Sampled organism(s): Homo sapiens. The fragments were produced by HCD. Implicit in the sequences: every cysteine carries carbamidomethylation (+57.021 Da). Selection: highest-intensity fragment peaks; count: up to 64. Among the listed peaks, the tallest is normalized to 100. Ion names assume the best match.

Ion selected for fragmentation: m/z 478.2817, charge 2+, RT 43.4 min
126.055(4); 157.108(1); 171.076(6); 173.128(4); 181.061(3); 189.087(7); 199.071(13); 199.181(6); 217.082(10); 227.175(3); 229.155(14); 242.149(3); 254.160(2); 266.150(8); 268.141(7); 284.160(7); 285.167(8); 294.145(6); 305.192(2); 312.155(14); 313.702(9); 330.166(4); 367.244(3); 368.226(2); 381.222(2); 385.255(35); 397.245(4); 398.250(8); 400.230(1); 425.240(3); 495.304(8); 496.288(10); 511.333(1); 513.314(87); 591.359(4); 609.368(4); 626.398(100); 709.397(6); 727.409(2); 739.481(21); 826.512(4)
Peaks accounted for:
| m/z | ion |
|---|---|
| 229.155 | y2 |
| 385.255 | y3 |
| 513.314 | y4 |
| 626.398 | y5 |
| 313.702 | y5^2 |
| 739.481 | y6 |
| 826.512 | y7 |
| 217.082 | b2 |
| 330.166 | b3 |
| 727.409 | b6 |
| 367.244 | y3-H2O |
| 368.226 | y3-NH3 |
| 495.304 | y4-H2O |
| 496.288 | y4-NH3 |
| 609.368 | y5-NH3 |
| 305.192 | y5-NH3^2 |
| 199.071 | b2-H2O |
| 312.155 | b3-H2O |
| 425.240 | b4-H2O |
| 709.397 | b6-H2O |
| 189.087 | a2 |
| 199.181 | int IL-CO |
| 227.175 | int IL |
| 242.149 | int LQ |
| 254.160 | int RP |
| 285.167 | int QR |
| 398.250 | int LQR |
| 511.333 | int ILQR |
Peptide call: ESILQRPL (99%)
Modifications: none | Precursor error: -1.0 ppm | Share of listed intensity explained: 87% | Bonds covered: 6 of 7 | Protein match: Esterase OVCA2 (OVCA2, Q8WZ82) | Location: 160-167 | Residues the ladder does not order: P7-L8